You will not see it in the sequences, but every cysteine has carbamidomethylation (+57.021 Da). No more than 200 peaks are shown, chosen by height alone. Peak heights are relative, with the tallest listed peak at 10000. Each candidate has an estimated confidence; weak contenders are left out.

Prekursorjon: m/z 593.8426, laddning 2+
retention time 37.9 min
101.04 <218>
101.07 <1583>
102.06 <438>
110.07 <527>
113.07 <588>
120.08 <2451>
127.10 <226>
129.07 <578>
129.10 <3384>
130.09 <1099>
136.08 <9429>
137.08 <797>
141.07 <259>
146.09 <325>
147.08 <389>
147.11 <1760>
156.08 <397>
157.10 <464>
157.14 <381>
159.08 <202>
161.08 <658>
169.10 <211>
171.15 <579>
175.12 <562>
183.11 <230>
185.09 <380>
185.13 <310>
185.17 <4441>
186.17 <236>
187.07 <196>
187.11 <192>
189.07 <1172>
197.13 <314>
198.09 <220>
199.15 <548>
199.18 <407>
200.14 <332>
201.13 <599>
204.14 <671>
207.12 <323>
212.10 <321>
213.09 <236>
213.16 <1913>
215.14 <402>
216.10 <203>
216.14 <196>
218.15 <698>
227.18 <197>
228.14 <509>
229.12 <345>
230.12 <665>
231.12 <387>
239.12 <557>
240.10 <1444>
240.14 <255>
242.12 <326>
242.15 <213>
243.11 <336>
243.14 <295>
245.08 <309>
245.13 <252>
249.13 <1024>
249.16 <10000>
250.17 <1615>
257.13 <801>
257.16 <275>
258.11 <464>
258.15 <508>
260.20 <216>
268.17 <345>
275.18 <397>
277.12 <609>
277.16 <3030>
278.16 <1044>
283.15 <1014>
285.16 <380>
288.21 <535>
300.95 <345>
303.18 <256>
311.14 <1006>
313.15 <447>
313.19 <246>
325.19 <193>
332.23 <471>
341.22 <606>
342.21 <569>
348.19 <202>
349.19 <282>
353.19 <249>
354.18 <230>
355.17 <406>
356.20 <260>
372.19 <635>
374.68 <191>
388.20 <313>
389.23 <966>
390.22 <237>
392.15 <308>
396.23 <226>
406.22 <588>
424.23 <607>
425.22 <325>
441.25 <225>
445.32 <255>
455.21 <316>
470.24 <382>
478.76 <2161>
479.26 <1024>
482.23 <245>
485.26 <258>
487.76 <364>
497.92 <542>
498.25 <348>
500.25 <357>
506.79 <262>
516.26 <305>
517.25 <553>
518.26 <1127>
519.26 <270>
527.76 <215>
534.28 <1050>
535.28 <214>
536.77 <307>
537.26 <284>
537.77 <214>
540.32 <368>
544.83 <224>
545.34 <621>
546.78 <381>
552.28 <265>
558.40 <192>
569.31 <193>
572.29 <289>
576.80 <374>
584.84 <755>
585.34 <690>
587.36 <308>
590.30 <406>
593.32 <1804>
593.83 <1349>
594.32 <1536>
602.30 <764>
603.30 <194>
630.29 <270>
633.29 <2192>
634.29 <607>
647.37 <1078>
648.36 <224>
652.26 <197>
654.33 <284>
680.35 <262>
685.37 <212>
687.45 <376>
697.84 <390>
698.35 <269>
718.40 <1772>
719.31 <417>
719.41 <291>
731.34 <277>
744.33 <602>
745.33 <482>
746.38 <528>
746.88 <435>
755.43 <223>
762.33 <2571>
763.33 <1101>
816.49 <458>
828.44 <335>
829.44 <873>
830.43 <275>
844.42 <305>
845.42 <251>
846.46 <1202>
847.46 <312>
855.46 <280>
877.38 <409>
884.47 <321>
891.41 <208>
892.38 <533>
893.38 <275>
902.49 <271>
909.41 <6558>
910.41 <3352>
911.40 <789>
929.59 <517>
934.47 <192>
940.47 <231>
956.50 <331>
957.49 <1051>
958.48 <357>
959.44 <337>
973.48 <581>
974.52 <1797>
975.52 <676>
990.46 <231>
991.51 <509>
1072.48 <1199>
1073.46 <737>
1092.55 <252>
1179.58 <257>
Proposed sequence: IVQQALQQMK (prob. 98%)
Molecular formula: C51H91N15O15S
Monoisotopic mass: 1185.6540 Da
Precursor error: +14.0 ppm
Matched intensity: 20%
Bonds covered: 7 of 9
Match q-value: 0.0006
Precursor neutral mass: 1185.671 Da
Assigned peaks:
185.17: a2
129.10: y1-H2O
213.16: b2
974.52: y8
718.40: y6
147.11: y1
101.07: imm Q
846.46: y7
130.09: y1-NH3
647.37: y5
957.49: y8-NH3
534.28: y4
829.44: y7-NH3
584.84: precursor-H2O(2+)
585.34: precursor-H2O(2+)+i
975.52: y8+i
341.22: b3
406.22: y3
517.25: y4-NH3
540.32: b5
487.76: y8(2+)
388.20: y3-H2O
847.46: y7+i
516.26: y4-H2O
186.17: a2+i
535.28: y4+i
Apparently also in the isolation window: LYFEDENQK (2+, m/z 593.28): y2 275.18, b2 277.16, b3 424.23, y4 518.26, y5 633.29, y6 762.33, y7 909.41, y8 1072.48

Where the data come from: Conditions of this sample: material: bacterial cells; medium: meat simulation medium; time: exponential growth phase. Proteins were proteolysed with trypsin. Instrument: Q Exactive HF-X (fragmentation by HCD).